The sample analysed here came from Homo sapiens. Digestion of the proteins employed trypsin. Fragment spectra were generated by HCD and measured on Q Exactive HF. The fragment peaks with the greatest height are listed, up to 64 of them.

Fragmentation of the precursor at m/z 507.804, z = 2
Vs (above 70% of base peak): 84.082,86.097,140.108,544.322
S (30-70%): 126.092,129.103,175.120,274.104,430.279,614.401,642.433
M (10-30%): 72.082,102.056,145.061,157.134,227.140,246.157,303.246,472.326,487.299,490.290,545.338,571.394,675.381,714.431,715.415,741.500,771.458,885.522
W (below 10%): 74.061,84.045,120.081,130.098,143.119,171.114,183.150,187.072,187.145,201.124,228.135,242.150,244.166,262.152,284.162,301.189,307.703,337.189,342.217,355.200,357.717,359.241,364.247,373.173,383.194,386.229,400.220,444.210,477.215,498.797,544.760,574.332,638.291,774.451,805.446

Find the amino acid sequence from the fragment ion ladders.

The precursor at m/z 507.804 with charge 2+ has a neutral mass of 1013.593 Da.

y ladder from the C-terminus, baseline water + proton = 19.018:
y1 175.120: +156.102 = R
y ion 359.241: +184.121 = a gap consistent with A + L/I
y ion 472.326: +113.085 = L/I
y ion 571.394: +99.068 = V
y ion 642.433: +71.039 = A
y ion 741.500: +99.067 = V
Difference between MH+ and the last y ion: 273.10 = a gap consistent with S + W

b ions: N-terminus first, starting mass one proton (1.007):
b2 145.061: +144.054 = a gap consistent with G + S
b3 274.104: +129.043 = E
b4 373.173: +99.069 = V
b5 444.210: +71.037 = A

So far the sequence reads <144.054>EVAVL<184.121>R, with masses in place of the unread parts. Any L could be I.

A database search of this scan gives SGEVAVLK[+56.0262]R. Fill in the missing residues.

144.054: SG, 144.053 by calculation
184.121: K[+56.0262], 184.121 by calculation
Calculated mass 1013.587 Da; observed 1013.593 Da.

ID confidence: 0.90
Peak assignments: imm L/I (86.10), y5 (642.43), y1 (175.12), b3 (274.10), y4 (571.39), y3 (472.33), y6 (741.50), b2 (145.06), imm E (102.06), imm V (72.08), y2 (359.24), p-H2O++ (498.80), imm E-H2O (84.05), b5 (444.21), b4 (373.17), y2-NH3 (342.22)